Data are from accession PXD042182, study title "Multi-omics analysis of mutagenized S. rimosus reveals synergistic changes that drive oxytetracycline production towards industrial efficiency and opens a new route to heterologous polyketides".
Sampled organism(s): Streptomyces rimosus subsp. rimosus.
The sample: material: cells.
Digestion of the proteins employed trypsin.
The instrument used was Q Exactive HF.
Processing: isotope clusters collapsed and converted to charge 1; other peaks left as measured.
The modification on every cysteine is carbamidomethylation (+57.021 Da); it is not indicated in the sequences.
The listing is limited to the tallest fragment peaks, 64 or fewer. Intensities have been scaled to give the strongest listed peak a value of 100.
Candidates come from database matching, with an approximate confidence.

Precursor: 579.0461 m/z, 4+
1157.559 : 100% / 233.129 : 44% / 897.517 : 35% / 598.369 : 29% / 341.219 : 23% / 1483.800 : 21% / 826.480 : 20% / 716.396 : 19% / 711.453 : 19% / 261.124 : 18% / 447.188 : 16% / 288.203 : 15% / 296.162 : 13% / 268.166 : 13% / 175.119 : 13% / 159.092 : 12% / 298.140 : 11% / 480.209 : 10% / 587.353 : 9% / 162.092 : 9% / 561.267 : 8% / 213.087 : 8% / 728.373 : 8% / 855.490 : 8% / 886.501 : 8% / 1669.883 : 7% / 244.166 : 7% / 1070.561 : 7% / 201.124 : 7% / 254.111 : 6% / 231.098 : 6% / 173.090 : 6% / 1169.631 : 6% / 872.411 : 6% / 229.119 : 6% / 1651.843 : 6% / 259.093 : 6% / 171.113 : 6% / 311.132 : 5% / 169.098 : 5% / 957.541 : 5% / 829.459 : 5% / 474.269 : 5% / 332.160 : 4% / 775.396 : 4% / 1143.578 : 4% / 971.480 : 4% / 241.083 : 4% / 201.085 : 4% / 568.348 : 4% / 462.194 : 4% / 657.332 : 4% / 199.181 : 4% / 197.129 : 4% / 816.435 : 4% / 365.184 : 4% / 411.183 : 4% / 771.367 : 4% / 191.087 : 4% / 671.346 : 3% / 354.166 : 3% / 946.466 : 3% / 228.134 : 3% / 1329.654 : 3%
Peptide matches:
1. EELGGSAWSQVVHDHLGGLPPK, strong
Modified residues: none
Molecular formula: C103H157N29O32
Calculated monoisotopic mass: 2312.1549 Da
Mass error: +0.2 ppm
Backbone bonds with an ion: 6 of 21
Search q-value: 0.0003
From protein: Phosphoribosylformylglycinamidine synthase subunit PurL (purL, A0ABY3Z3V4)
Position in protein: 598-619
Neutral mass: 2312.155 Da
Residues whose order the peaks leave open: L3-A7, S9-L16, G17-L19, P21-K22
Fragment assignments: imm(W) at 159.092 | y3 2+ at 171.113 | a2 at 231.098 | b2-H2O at 241.083 | y2 at 244.166 | b2 at 259.093 | y3 at 341.219 | b3-H2O at 354.166 | b4-H2O at 411.183 | y6 at 568.348 | y14 at 1483.800 | y15 at 1669.883